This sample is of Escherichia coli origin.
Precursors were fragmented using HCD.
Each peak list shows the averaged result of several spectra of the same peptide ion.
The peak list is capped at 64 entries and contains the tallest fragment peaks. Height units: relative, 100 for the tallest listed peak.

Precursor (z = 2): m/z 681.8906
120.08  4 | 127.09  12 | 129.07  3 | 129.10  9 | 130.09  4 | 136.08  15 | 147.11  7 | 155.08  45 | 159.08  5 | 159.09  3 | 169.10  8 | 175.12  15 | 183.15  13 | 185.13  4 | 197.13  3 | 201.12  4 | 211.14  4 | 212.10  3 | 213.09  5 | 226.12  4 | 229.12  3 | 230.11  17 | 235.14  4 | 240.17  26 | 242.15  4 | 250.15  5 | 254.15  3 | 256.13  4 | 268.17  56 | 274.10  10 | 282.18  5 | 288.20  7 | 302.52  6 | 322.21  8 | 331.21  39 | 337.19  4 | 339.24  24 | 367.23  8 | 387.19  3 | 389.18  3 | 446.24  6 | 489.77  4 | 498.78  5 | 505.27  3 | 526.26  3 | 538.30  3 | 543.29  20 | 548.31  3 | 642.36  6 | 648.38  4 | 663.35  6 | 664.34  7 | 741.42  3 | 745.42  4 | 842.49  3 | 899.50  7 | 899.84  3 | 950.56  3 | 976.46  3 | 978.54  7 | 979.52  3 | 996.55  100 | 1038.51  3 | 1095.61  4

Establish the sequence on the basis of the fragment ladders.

The 2+ precursor at m/z 681.8906 corresponds to a neutral mass of 1361.767 Da.

Stepping through the y ions from the C-terminus, beginning from water plus a proton (19.018):
y1 175.12: +156.10 = R
y? 331.21: +156.09 = a gap that fits R, or G + V (order open)
y? 446.24: +115.03 = perhaps D
y? 543.29: +97.05 = P
y? 642.36: +99.07 = V
y? 741.42: +99.06 = V
y? 842.49: +101.07 = T
y? 899.50: +57.01 = G
y? 996.55: +97.05 = P
y? 1095.61: +99.06 = V
From the final y ion to the full peptide (MH+): 267.16 = residues left unassigned

Reading from the N-terminal end, the b series starts at a proton (1.007):
b2 155.08: +154.07 = a gap that fits G + P (order open)
b3 268.17: +113.09 = L/I
b4 367.23: +99.06 = V

So far the sequence reads <154.07>LVPGTVVP<115.03><156.09>R, with masses in place of the unread parts. L is written for L/I.

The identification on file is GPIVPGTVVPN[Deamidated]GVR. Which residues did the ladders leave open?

154.07: GP, 154.074 by calculation
115.03: N[Deamidated], 115.027 by calculation
156.09: GV, 156.090 by calculation
Whole peptide: calculated 1361.767 Da, measured 1361.767.

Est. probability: 99%
Identified fragments:
y1 175.12
y3 331.21
y4 446.24
y5 543.29
y6 642.36
y7 741.42
y8 842.49
y9 899.50
y10 996.55
y10++ 498.78
y11 1095.61
y11++ 548.31
b2 155.08
b3 268.17
b4 367.23
y5-NH3 526.26
y10-H2O 978.54
y10-NH3 979.52
y10-H2O++ 489.77
b3-H2O 250.15
a2 127.09
a3 240.17
a4 339.24
int(GT) 159.08
int(PI-CO) 183.15
int(VP) 197.13
int(TV) 201.12
int(PI) 211.14
int(PN[Deamidated]) 213.09
int(VPG) 254.15
int(PGT) 256.13